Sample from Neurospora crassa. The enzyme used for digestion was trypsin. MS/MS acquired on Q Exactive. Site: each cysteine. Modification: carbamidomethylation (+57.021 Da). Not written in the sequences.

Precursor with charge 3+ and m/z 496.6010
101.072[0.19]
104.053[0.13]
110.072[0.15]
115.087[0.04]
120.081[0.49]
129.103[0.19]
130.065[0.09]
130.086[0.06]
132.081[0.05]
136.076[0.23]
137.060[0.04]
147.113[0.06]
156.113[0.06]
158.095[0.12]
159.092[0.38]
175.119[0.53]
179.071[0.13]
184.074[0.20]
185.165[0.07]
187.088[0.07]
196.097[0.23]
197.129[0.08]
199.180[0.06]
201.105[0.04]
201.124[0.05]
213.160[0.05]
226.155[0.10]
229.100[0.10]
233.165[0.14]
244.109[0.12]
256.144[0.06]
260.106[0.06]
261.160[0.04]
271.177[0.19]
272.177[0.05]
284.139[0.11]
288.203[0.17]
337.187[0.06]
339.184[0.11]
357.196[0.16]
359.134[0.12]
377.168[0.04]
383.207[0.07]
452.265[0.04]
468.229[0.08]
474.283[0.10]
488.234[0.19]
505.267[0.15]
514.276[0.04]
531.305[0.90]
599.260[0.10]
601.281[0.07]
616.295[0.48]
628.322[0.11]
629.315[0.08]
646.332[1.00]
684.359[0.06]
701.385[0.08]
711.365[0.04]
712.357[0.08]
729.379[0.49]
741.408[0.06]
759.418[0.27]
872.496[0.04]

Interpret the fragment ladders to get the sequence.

A precursor at m/z 496.6010 with charge 3+ means a neutral mass of 1486.781 Da.

Series: y; read from: C-terminus; start: water plus a proton (19.018):
y1 175.119: +156.101 = R
y2 288.203: +113.084 = L/I
y3 474.283: +186.080 = W
y4 531.305: +57.022 = G
y5 646.332: +115.027 = D
y6 759.418: +113.086 = L/I
y7 872.496: +113.078 = L/I
Last y ion to whole peptide (MH+): 615.29 = an unassigned stretch

b ions: N-terminus first, starting mass one proton (1.007):
b2 226.155: +225.148 = a gap that may be K + P (this step gives no order)
b3 357.196: +131.041 = M
b4 488.234: +131.038 = M
b5 616.295: +128.061 = Q
b6 729.379: +113.084 = L/I

Together the steps give (225.148 Da)MMQLLDGWLR, with each open stretch written as its mass. Leu and Ile weigh the same, so both are written L.

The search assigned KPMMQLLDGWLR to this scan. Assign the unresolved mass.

KP weighs 225.148, for the gap of 225.148.
Total: 1486.779 Da calculated, 1486.781 Da from the precursor.

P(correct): 99%
Assignments: [(175.119, "y1"), (288.203, "y2"), (474.283, "y3"), (531.305, "y4"), (646.332, "y5"), (759.418, "y6"), (872.496, "y7"), (226.155, "b2"), (357.196, "b3"), (488.234, "b4"), (616.295, "b5"), (729.379, "b6"), (158.095, "y1-NH3"), (271.177, "y2-NH3"), (514.276, "y4-NH3"), (628.322, "y5-H2O"), (741.408, "y6-H2O"), (339.184, "b3-H2O"), (711.365, "b6-H2O"), (712.357, "b6-NH3"), (701.385, "a6"), (201.105, "int. PM-CO"), (229.100, "int. PM"), (244.109, "int. GW"), (260.106, "int. MQ"), (359.134, "int. DGW"), (601.281, "int. PMMQL"), (101.072, "immonium Q"), (104.053, "immonium M"), (159.092, "immonium W")]